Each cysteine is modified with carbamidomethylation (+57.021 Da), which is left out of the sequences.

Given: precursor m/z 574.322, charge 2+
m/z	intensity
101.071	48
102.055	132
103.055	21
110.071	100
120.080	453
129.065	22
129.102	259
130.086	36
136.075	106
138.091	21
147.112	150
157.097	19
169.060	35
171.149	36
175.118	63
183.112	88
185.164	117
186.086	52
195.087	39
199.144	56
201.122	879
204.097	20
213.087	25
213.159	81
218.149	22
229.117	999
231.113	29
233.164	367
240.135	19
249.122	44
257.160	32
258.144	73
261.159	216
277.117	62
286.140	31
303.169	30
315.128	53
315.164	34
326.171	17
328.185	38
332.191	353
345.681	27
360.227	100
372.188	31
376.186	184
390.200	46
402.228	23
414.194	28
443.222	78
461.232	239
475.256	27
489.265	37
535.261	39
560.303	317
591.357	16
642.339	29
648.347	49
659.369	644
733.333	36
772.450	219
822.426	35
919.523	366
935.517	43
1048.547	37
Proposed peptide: VEFIVVEGQK - secure
Theoretical neutral mass: 1146.6285 Da
Bond coverage: 8 of 9
Observed mass: 1146.629 Da
Assignments:
y1	147.112
y3	332.191
y4	461.232
y5	560.303
y6	659.369
y7	772.450
y8	919.523
y9	1048.547
b2	229.117
b3	376.186
b4	489.265
y1-H2O	129.102
y1-NH3	130.086
y2-H2O	257.160
y2-NH3	258.144
y3-NH3	315.164
y4-H2O	443.222
y6-NH3	642.339
a2	201.122
int(VV-CO)	171.149
int(IV-CO)	185.164
int(GQ)	186.086
int(VV)	199.144
int(IV)	213.159
int(FI-CO)	233.164
int(EF-CO)	249.122
int(FI)	261.159
int(EF)	277.117
int(VEG)	286.140
int(EGQ)	315.128
int(VVE)	328.185
int(FIV)	360.227
int(EFI-H2O)	372.188
int(EFI)	390.200
int(VEGQ)	414.194
Q immonium	101.071
E immonium	102.055
F immonium	120.080

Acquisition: Cleavage enzyme: trypsin. Data acquired on Q Exactive. The software merged each recognised isotope cluster into one peak at charge 1.